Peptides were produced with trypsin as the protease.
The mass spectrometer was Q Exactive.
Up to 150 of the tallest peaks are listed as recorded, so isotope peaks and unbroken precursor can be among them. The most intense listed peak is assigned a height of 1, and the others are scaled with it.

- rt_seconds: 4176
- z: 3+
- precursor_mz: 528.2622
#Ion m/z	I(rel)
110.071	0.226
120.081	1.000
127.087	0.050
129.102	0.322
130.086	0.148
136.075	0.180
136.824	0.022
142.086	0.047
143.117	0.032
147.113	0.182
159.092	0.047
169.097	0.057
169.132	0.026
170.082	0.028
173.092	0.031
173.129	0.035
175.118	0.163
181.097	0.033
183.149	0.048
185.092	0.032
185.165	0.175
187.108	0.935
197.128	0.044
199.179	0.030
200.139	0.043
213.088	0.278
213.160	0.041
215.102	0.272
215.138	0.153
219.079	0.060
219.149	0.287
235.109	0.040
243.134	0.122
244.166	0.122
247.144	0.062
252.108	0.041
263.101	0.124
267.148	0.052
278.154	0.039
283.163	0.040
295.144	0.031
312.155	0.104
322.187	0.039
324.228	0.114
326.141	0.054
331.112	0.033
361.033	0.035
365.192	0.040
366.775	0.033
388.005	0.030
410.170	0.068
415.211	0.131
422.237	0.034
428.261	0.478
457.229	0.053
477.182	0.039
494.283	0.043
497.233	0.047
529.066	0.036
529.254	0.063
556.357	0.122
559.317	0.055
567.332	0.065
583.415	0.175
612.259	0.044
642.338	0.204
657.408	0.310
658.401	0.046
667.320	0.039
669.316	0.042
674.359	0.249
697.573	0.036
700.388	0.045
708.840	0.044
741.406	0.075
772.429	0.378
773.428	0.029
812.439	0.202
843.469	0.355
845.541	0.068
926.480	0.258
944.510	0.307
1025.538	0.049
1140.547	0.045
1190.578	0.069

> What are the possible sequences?
DVMPDVNAVLNHMK [very strong]

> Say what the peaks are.
imm. H 110.07
y(1)-H2O 129.10
y(1)-NH3 130.09
y(1) 147.11
a(2) 187.11
b(2) 215.10
y(2) 278.15
int(PDV) 312.16
int(LNH) 365.19
y(3) 415.21
int(PDVNA) 497.23
y(5) 642.34
y(6) 741.41
y(7) 812.44
y(8) 926.48
y(9) 1025.54

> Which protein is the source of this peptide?
Glucose-6-phosphate isomerase (551154, A0A7M7RA26), residues 121 to 134.

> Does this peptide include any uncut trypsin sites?
Zero missed sites.

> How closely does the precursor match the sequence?
The error is +0.3 ppm relative to the theoretical m/z of 528.2621.